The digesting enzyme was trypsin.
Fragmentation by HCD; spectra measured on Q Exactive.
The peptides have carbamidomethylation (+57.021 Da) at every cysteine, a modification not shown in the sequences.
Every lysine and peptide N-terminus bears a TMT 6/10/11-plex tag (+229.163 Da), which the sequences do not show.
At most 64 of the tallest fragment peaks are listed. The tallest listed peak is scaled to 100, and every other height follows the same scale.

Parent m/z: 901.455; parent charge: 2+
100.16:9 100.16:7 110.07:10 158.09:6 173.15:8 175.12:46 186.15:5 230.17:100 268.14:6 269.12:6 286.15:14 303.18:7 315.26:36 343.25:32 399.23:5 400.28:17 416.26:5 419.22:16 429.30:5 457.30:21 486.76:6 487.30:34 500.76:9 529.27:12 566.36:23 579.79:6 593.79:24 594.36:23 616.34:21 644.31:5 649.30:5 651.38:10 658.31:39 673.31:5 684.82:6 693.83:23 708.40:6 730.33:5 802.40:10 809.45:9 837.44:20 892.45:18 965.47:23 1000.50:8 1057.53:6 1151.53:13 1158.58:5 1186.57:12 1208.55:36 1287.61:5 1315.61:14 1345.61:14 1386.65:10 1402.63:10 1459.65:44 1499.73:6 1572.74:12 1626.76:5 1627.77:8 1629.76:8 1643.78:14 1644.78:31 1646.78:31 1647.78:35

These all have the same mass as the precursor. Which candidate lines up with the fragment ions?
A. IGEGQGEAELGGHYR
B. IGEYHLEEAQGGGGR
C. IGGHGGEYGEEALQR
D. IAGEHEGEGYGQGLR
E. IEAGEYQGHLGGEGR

The answer is C.

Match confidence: 99%
Peaks accounted for: 175.12 [y1], 303.18 [y2], 416.26 [y3], 487.30 [y4], 616.34 [y5], 802.40 [y7], 965.47 [y8], 1151.53 [y10], 1208.55 [y11], 1345.61 [y12], 673.31 [y12++], 1402.63 [y13], 1459.65 [y14], 730.33 [y14++], 343.25 [b1], 400.28 [b2], 457.30 [b3], 594.36 [b4], 651.38 [b5], 708.40 [b6], 837.44 [b7], 419.22 [b7++], 1000.50 [b8], 500.76 [b8++], 1057.53 [b9], 529.27 [b9++], 1186.57 [b10], 593.79 [b10++], 1315.61 [b11], 658.31 [b11++], 1386.65 [b12], 693.83 [b12++], 1499.73 [b13], 158.09 [y1-NH3], 286.15 [y2-NH3], 399.23 [y3-NH3], 649.30 [b11-H2O++], 684.82 [b12-H2O++], 315.26 [a1], 429.30 [a3], 566.36 [a4], 809.45 [a7], 1287.61 [a11], 892.45 [precursor-H2O++], 110.07 [imm. H], 230.17 [tag ion]